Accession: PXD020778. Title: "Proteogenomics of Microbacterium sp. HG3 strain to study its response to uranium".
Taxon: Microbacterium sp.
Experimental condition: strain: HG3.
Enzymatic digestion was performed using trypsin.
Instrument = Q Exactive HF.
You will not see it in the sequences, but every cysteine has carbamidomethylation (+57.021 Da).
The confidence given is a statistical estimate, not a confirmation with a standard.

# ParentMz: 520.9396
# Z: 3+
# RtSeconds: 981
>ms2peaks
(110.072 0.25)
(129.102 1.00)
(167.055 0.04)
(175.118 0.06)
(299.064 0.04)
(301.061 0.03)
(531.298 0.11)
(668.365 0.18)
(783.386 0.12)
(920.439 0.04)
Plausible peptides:
  GVKQEVHDHGWLR, probability 0.90
Monoisotopic mass: 1559.7957 Da
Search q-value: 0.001
Neutral mass: 1559.797 Da
Residues the ladder does not order: G1-V6, G10-L12
What each peak is: 110.072: imm(H); 129.102: a2; 175.118: y1; 531.298: y4; 668.365: y5; 783.386: y6; 920.439: y7